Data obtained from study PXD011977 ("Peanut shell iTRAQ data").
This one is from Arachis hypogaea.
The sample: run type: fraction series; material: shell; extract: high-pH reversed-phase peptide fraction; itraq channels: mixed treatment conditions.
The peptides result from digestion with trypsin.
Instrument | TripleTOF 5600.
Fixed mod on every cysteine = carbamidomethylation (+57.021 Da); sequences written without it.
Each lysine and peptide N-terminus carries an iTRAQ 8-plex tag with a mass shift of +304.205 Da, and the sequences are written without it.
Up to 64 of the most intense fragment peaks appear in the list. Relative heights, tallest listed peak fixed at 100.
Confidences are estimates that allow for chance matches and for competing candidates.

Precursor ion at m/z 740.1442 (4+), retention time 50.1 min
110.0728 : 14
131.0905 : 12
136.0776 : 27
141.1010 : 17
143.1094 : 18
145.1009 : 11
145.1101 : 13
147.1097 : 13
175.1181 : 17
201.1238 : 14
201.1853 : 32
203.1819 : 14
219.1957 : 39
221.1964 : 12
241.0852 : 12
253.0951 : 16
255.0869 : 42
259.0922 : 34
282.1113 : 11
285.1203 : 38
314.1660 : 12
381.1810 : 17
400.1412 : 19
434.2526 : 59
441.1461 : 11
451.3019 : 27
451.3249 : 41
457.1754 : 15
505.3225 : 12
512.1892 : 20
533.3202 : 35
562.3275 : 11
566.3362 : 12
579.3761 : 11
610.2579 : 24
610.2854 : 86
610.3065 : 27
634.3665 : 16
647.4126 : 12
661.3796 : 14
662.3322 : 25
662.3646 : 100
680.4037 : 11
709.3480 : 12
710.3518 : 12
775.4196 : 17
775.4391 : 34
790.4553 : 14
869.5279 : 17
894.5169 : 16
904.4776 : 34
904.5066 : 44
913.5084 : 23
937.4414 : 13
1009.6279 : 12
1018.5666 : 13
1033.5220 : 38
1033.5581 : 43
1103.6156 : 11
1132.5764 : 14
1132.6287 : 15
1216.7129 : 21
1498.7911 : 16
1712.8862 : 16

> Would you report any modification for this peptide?
Modifications to report: none.

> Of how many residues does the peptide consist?
Number of residues: 20.

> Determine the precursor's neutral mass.
Result 2956.548 Da; calc: (m/z − 1.00728) × 4.

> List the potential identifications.
EVEIEEVIDVKEEVVPLDHE
Chance of being right: 0.99
Could also be: none

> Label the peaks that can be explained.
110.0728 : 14 imm(H)
131.0905 : 12 unknown
136.0776 : 27 unknown
141.1010 : 17 unknown
143.1094 : 18 unknown
145.1009 : 11 unknown
145.1101 : 13 unknown
147.1097 : 13 unknown
175.1181 : 17 unknown
201.1238 : 14 unknown
201.1853 : 32 unknown
203.1819 : 14 unknown
219.1957 : 39 unknown
221.1964 : 12 unknown
241.0852 : 12 unknown
253.0951 : 16 unknown
255.0869 : 42 unknown
259.0922 : 34 internal EE
282.1113 : 11 unknown
285.1203 : 38 y2
314.1660 : 12 unknown
381.1810 : 17 unknown
400.1412 : 19 y3
434.2526 : 59 b1
441.1461 : 11 unknown
451.3019 : 27 unknown
451.3249 : 41 unknown
457.1754 : 15 unknown
505.3225 : 12 a2
512.1892 : 20 unknown
533.3202 : 35 b2
562.3275 : 11 unknown
566.3362 : 12 unknown
579.3761 : 11 unknown
610.2579 : 24 unknown
610.2854 : 86 y5
610.3065 : 27 unknown
634.3665 : 16 a3
647.4126 : 12 unknown
661.3796 : 14 unknown
662.3322 : 25 unknown
662.3646 : 100 b3
680.4037 : 11 unknown
709.3480 : 12 y6
710.3518 : 12 unknown
775.4196 : 17 unknown
775.4391 : 34 b4
790.4553 : 14 internal VKEE
869.5279 : 17 unknown
894.5169 : 16 unknown
904.4776 : 34 y13-H2O 2+
904.5066 : 44 b5
913.5084 : 23 y13 2+
937.4414 : 13 y8
1009.6279 : 12 unknown
1018.5666 : 13 y15-H2O 2+
1033.5220 : 38 b6
1033.5581 : 43 unknown
1103.6156 : 11 unknown
1132.5764 : 14 b7
1132.6287 : 15 unknown
1216.7129 : 21 unknown
1498.7911 : 16 y10
1712.8862 : 16 y12

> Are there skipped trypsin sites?
After K11; 1 in total.

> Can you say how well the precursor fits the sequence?
Calculation gives m/z 740.1508, hence an error of -9.0 ppm.

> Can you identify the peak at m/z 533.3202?
m/z 533.3202 is labelled b2, which refers to the first 2 residues (EV), charge 1+.

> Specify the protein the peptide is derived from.
Eukaryotic translation initiation factor 3 subunit B (Ahy_B10g104643, A0A444X619), residues 698 to 717; number of other genes with the same peptide: 1.